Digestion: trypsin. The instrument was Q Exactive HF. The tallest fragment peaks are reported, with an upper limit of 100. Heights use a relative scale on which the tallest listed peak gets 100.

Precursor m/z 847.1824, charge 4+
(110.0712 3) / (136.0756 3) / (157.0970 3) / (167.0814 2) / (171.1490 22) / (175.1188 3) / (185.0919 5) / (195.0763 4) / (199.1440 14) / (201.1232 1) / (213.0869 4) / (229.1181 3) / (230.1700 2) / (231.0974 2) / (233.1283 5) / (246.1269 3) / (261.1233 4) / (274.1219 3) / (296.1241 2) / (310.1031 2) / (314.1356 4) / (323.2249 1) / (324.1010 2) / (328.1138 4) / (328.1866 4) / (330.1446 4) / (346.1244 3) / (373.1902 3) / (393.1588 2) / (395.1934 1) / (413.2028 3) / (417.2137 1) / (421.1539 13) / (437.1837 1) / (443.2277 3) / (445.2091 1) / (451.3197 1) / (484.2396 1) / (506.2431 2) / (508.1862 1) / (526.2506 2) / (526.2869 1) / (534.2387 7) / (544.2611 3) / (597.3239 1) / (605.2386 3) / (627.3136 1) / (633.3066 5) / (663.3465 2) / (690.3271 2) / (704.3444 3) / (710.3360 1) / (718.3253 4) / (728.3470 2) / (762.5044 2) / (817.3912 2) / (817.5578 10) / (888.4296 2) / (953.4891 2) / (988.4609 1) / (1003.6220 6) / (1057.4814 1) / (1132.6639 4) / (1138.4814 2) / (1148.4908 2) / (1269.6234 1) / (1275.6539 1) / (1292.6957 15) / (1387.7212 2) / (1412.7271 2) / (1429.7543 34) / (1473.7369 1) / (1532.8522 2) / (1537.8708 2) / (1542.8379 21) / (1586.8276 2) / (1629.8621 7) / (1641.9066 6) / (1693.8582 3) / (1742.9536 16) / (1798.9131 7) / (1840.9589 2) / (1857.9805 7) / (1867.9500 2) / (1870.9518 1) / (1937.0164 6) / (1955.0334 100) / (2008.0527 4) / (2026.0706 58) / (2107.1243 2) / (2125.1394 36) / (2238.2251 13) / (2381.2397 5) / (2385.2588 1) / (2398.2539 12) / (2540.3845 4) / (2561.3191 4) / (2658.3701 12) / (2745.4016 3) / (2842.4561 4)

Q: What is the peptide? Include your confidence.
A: VVETDPSPYC[Carbamidomethyl]IVAPDTVIHC[Carbamidomethyl]EGEPIK[TMTpro]R
Est. probability: 0.99

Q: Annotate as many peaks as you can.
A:
110.0712 Imm-H
136.0756 Imm-Y
157.0970 internal PS-CO
167.0814 internal PS-H2O
171.1490 a2
175.1188 y1
185.0919 internal PS
199.1440 b2
201.1232 internal TV
213.0869 internal DP
229.1181 internal VE
231.0974 internal ET
233.1283 internal PY-CO
246.1269 internal C[Carbamidomethyl]I-CO
261.1233 internal PY
274.1219 internal C[Carbamidomethyl]I
296.1241 internal TDP-H2O
314.1356 internal TDP
324.1010 internal YC[Carbamidomethyl]
328.1138 internal ETD-H2O
328.1866 b3
346.1244 internal ETD
373.1902 internal C[Carbamidomethyl]IV
413.2028 internal PDTV
421.1539 internal PYC[Carbamidomethyl]
437.1837 internal YC[Carbamidomethyl]I
445.2091 internal PSPY
508.1862 internal SPYC[Carbamidomethyl]
526.2506 b5-H2O
526.2869 internal PDTVI
534.2387 internal PYC[Carbamidomethyl]I
544.2611 b5
605.2386 internal PSPYC[Carbamidomethyl]
633.3066 internal PYC[Carbamidomethyl]IV
663.3465 internal PDTVIH
704.3444 internal PYC[Carbamidomethyl]IVA
710.3360 b7-H2O
718.3253 internal PSPYC[Carbamidomethyl]I
728.3470 b7
817.5578 y4
988.4609 b9
1003.6220 y6
1132.6639 y7
1148.4908 b10
1292.6957 y8
1412.7271 y9-NH3
1429.7543 y9
1542.8379 y10
1641.9066 y11
1742.9536 y12
1840.9589 y13-NH3
1857.9805 y13
1937.0164 y14-H2O
1955.0334 y14
2008.0527 y15-H2O
2026.0706 y15
2107.1243 y16-H2O
2125.1394 y16
2238.2251 y17
2381.2397 y18-NH3
2398.2539 y18
2561.3191 y19
2658.3701 y20
2745.4016 y21
2842.4561 y22

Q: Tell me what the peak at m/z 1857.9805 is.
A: m/z 1857.9805, ion y13, the last 13 residues (DTVIHCEGEPIKR), charge 1+.

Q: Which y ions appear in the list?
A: y1, y4, y6, y7, y8, y9, y10, y11, y12, y13, y14, y15, y16, y17, y18, y19, y20, y21 and y22.

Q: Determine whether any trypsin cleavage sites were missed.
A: Count: 1. Location: after K26.

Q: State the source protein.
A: Transitional endoplasmic reticulum ATPase (Vcp, P46462), residues 165 to 191.